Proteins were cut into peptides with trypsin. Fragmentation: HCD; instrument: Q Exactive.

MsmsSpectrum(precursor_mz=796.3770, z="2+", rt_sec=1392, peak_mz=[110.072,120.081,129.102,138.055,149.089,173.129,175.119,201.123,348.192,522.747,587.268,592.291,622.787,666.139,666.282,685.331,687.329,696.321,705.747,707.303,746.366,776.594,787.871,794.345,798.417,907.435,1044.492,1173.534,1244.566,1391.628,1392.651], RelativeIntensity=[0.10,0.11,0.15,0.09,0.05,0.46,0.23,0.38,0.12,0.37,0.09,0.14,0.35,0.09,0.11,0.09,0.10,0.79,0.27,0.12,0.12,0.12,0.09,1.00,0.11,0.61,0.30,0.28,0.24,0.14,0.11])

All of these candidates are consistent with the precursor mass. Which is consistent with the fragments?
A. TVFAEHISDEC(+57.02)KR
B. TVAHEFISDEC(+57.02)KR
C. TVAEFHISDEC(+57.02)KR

Option A: TVFAEHISDEC(+57.02)KR. Matched b and y ions: 16 for A, 10 for B and 12 for C.

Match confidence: 99%
Marked peaks: 175.119 (y1) | 592.291 (y4) | 794.345 (y6) | 907.435 (y7) | 1044.492 (y8) | 522.747 (y8++) | 1173.534 (y9) | 587.268 (y9++) | 1244.566 (y10) | 622.787 (y10++) | 1391.628 (y11) | 696.321 (y11++) | 201.123 (b2) | 348.192 (b3) | 685.331 (b6) | 798.417 (b7) | 173.129 (a2) | 787.871 (p-NH3++) | 110.072 (imm. H) | 120.081 (imm. F)